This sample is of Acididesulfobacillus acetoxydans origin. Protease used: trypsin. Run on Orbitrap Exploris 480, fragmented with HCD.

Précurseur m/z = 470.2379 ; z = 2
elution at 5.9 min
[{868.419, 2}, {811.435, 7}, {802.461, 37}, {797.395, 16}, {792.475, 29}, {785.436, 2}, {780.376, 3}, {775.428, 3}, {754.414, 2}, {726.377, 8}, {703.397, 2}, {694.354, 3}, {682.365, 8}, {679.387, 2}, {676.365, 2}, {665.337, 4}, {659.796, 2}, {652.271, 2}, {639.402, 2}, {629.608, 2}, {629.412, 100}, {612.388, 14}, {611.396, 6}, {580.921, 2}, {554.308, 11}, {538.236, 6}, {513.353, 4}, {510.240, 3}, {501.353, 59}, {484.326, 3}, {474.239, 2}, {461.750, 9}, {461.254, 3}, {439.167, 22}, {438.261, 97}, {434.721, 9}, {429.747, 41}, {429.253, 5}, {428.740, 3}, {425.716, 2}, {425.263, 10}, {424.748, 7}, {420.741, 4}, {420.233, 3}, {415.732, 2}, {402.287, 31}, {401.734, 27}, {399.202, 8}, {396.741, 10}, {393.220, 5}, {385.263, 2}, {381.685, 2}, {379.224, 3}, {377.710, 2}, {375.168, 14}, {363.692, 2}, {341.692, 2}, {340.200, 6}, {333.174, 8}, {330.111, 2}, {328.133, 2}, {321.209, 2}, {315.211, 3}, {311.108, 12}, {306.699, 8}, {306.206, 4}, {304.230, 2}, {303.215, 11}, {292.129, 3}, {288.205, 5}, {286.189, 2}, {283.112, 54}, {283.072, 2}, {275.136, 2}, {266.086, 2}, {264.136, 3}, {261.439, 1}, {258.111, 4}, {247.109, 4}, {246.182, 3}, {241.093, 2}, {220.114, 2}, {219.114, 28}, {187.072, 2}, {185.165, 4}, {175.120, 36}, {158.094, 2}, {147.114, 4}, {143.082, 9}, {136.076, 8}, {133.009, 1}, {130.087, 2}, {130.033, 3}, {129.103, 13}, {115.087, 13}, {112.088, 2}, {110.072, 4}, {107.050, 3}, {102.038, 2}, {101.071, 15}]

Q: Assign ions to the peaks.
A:
101.071  immonium Q
110.072  immonium H
112.088  immonium R-NH3
115.087  a2
143.082  b2
158.094  y1-NH3
175.120  y1
258.111  b3
288.205  y2
333.174  y5-NH3 2+
399.202  y6 2+
425.263  y3
425.716  y7-H2O 2+
434.721  y7 2+
554.308  y4
652.271  b6
665.337  y5-NH3
682.365  y5
780.376  y6-NH3
797.395  y6

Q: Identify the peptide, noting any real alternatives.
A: AADQEHLR, confident, 99%

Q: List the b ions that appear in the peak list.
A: b2, b3 and b6.

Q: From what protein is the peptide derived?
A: Anti-sigma-28 factor, FlgM (DEACI_2047, A0A8S0X1K0), residues 56 to 63.

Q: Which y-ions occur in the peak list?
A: y1, y2, y3, y4, y5, y6 and y7.